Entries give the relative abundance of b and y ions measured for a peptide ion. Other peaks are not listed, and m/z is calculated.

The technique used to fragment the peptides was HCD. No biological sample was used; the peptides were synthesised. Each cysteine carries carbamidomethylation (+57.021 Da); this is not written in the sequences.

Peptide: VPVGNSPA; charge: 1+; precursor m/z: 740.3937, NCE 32
187.108	76	y2
197.128	69	b2
274.140	36	y3
296.197	30	b3
353.218	20	b4
467.261	50	b5
554.293	100	b6
641.325	79	y7

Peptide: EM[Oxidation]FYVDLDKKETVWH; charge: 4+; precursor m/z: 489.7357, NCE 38
156.077	100	y1
277.085	14	b2
342.156	29	y2
385.877	2	y9^3+
400.208	2	y6^2+
424.154	10	b3
424.219	1	y10^3+
441.224	4	y3
464.256	10	y7^2+
521.769	8	y8^2+
542.272	5	y4
578.311	7	y9^2+
587.217	2	b4
635.825	10	y10^2+
671.315	6	y5
685.359	6	y11^2+
766.891	2	y12^2+
799.410	6	y6
927.505	1	y7
1042.532	2	y8

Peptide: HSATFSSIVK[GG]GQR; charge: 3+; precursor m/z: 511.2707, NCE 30
175.119	15	y1
225.098	8	b2
296.135	4	b3
301.672	10	y4^2+
303.178	6	y2
351.206	32	y5^2+
360.199	78	y3
397.183	15	b4
407.748	7	y6^2+
465.738	2	b9^2+
544.251	17	b5
602.337	100	y4
631.283	12	b6
654.357	6	y11^2+
701.405	95	y5
718.315	38	b7
814.489	10	y6
831.400	24	b8
901.521	11	y7
930.468	11	b9
988.553	4	y8

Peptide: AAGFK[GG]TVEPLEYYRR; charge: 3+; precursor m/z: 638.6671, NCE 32
143.081	8	b2
175.119	6	y1
200.103	7	b3
329.177	4	y4^2+
347.171	1	b4
498.767	29	y7^2+
563.288	13	y8^2+
589.309	4	b5
612.822	26	y9^2+
657.347	4	y4
663.346	100	y10^2+
784.415	54	y11^2+
786.389	2	y5
857.949	10	y12^2+
886.460	35	y13^2+
899.473	1	y6
921.979	4	y14^2+
996.526	5	y7
1125.569	2	y8

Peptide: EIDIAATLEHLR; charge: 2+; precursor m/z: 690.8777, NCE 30
175.119	16	y1
243.134	94	b2
358.161	37	b3
512.301	6	y9^2+
542.282	7	b5
554.305	9	y4
569.814	24	y10^2+
667.389	17	y5
768.436	47	y6
839.473	71	y7
910.510	100	y8
1023.595	16	y9
1138.621	98	y10

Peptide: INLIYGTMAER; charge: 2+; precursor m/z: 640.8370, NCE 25
175.119	2	y1
228.134	47	b2
304.162	1	y2
341.218	62	b3
375.199	2	y3
454.302	13	b4
506.239	3	y4
527.273	2	y9^2+
607.287	5	y5
617.366	3	b5
664.308	37	y6
827.372	100	y7
940.456	35	y8
1053.540	22	y9
1167.583	5	y10

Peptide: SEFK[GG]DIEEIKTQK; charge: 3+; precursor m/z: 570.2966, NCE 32
147.113	31	y1
217.082	100	b2
252.661	3	y4^2+
275.171	12	y2
309.203	17	y5^2+
361.161	1	b5^2+
364.150	5	b3
373.724	4	y6^2+
376.219	53	y3
438.245	11	y7^2+
494.787	14	y8^2+
504.314	61	y4
552.301	37	y9^2+
606.288	5	b4
617.398	39	y5
673.370	42	y10^2+
721.315	17	b5
746.441	46	y6
746.904	81	y11^2+
811.425	4	y12^2+
834.399	8	b6
875.483	46	y7
963.442	4	b7
988.567	16	y8
1092.484	3	b8
1103.594	42	y9
1205.568	2	b9